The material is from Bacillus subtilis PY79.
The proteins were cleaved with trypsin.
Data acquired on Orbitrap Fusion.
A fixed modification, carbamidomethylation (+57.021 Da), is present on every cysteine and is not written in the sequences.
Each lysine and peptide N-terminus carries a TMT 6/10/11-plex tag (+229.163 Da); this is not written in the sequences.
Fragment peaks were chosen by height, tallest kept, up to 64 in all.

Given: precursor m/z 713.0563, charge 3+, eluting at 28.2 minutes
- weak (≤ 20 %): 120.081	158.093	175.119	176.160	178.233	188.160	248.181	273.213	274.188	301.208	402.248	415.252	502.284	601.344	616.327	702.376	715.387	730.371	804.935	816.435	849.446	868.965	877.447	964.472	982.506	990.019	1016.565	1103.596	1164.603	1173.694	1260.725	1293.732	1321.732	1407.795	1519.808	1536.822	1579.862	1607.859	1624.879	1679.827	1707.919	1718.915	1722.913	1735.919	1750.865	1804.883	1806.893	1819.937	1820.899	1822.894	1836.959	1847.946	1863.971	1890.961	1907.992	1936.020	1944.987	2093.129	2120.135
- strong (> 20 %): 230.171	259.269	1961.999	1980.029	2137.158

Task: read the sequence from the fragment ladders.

Neutral mass 2136.147 Da (precursor m/z 713.0563, 3+).

For the y series, read from the C-terminus and start from water plus a proton (19.018):
y1 175.119: +156.101 = R
y2 274.188: +99.069 = V
y3 402.248: +128.060 = Q
y5 601.344: +199.096 = a gap that fits A + Q (order open)
y6 715.387: +114.043 = N
y7 816.435: +101.048 = T
y8 1173.694: +357.259 = K(+229.16)
y9 1260.725: +87.031 = S
y10 1407.795: +147.070 = F
y(n) 1722.913: +315.118 = a gap that fits E + W (order open)
y(n) 1836.959: +114.046 = N
How far from the last y ion to MH+? 300.20 = A with the terminal +229.16

b ions: N-terminus first, starting mass one proton (1.007):
b1 301.208: +300.201 = A with the terminal +229.16
b2 415.252: +114.044 = N
b3 502.284: +87.032 = S
b4 616.327: +114.043 = N
b5 730.371: +114.044 = N
b6 877.447: +147.076 = F
b7 964.472: +87.025 = S
b8 1321.732: +357.260 = K(+229.16)
b10 1536.822: +215.090 = a gap that fits N + T, or Q + S (order open)
b11 1607.859: +71.037 = A
b12 1735.919: +128.060 = Q
b13 1863.971: +128.052 = Q
Subtracting water and the last b ion from MH+: 255.17 = a gap that fits R + V (order open)

The peptide in the match is ANSNNFSKTNAQQVR, at 2136.144 Da by calculation.

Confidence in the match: 0.99
Marked peaks:
120.081: F immonium
158.093: y1-NH3
175.119: y1
230.171: cleaved tag
273.213: a1
274.188: y2
301.208: b1
402.248: y3
415.252: b2
502.284: b3
601.344: y5
616.327: b4
702.376: a5
715.387: y6
730.371: b5
816.435: y7
849.446: a6
877.447: b6
964.472: b7
1173.694: y8
1260.725: y9
1293.732: a8
1321.732: b8
1407.795: y10
1519.808: b10-NH3
1536.822: b10
1579.862: a11
1607.859: b11
1707.919: a12
1722.913: y13
1735.919: b12
1819.937: y14-NH3
1836.959: y14
1863.971: b13
2137.158: parent